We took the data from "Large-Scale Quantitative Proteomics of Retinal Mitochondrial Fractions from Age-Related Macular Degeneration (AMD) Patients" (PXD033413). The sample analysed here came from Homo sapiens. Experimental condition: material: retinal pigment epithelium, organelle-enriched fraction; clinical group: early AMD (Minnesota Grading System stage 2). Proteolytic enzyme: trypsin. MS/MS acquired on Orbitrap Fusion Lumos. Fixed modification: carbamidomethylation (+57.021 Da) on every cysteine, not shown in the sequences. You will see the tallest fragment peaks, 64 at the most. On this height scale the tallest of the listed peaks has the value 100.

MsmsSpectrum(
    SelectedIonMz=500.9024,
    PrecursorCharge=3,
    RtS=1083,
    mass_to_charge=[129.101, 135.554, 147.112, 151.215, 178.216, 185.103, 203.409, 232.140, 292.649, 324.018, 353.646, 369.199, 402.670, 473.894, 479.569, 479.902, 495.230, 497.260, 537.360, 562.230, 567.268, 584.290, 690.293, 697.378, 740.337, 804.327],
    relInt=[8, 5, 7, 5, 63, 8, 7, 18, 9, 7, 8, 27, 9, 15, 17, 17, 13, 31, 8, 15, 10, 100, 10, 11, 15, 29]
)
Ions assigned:
232.140: y2 +GR
369.199: y3 +H
185.103: y3++
497.260: y4 +Q
584.290: y5 +S
292.649: y5++
697.378: y6 +L
562.230: b4
690.293: b5 +Q
804.327: b6 +N
402.670: b6++
567.268: y5-NH3
740.337: b6-CH4SO
479.569: prec-CH4SO+++
495.230: prec-NH3+++
479.902: prec-CH4SO+++ M+1
Rank 1: EREM[Oxidation]QNLSQHGR
Conf.: almost certain
Not ruled out: -
Mods: oxidation on M4
Error: -3.0 ppm
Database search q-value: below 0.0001
Neutral mass: 1499.685 Da